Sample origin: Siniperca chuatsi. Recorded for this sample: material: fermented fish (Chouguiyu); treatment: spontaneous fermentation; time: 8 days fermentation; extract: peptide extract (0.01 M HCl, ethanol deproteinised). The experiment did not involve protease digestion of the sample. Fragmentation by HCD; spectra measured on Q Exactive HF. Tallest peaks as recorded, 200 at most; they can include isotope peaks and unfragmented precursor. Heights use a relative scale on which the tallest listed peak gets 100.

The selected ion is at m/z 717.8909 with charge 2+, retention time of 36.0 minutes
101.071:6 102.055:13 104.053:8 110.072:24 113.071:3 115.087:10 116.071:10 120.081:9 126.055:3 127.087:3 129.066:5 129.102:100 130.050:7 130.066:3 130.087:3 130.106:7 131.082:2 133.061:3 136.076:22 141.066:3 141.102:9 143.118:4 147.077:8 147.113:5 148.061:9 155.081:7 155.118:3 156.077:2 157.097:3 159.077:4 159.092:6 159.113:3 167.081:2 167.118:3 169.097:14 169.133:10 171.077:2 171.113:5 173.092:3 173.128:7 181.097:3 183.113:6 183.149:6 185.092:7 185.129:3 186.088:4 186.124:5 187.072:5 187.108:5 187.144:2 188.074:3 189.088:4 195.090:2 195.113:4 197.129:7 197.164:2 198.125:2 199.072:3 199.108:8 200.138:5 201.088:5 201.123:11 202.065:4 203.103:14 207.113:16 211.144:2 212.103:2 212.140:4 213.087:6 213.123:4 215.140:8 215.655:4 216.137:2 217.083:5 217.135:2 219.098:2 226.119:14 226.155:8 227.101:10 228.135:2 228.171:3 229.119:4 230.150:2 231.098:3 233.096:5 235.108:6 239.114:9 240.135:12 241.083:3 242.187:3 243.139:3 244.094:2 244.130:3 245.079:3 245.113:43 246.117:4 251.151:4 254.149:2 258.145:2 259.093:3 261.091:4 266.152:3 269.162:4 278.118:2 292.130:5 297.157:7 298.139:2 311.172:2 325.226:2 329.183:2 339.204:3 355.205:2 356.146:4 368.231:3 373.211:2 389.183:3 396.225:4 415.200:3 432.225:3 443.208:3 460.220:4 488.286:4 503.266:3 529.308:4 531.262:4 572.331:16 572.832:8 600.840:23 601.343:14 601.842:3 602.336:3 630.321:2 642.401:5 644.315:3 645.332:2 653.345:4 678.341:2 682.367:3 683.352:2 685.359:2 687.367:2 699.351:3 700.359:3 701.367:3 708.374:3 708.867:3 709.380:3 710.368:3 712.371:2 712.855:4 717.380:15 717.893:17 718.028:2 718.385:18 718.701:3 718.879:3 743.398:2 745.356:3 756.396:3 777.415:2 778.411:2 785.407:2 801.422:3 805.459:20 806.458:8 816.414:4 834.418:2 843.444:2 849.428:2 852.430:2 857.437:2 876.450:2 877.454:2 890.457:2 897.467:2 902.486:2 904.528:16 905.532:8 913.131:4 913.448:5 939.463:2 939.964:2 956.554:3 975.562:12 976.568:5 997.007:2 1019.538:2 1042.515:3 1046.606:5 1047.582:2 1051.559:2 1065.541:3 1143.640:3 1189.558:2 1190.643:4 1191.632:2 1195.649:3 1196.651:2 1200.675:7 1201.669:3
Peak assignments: {"102.055": "imm E", "130.050": "y1-18", "136.076": "imm Y", "148.061": "y1", "207.113": "a2", "226.119": "int GPA", "227.101": "y2-18", "235.108": "b2", "240.135": "int PAA", "245.113": "y2", "246.117": "y2+i", "292.130": "b3", "297.157": "int GPAA", "339.204": "int PAAV", "373.211": "y3", "389.183": "b4", "432.225": "a5", "460.220": "b5", "488.286": "y8^2", "503.266": "a6", "529.308": "y4", "531.262": "b6", "572.331": "y10^2", "572.832": "y10^2+i", "600.840": "y11^2", "601.343": "y11^2+i", "601.842": "y11^2+2i", "630.321": "b7", "642.401": "y5", "682.367": "y12^2", "717.893": "precursor^2", "805.459": "y6", "806.458": "y6+i", "904.528": "y7", "905.532": "y7+i", "975.562": "y8", "976.568": "y8+i", "1046.606": "y9", "1143.640": "y10", "1200.675": "y11", "1201.669": "y11+i"}
Candidate sequences:
* AYGPAAVYLRKPE | firm, 99%
PTMs: none
Bond coverage: 12 of 12
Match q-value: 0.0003
Measured neutral mass: 1433.767 Da
Order taken from the database: none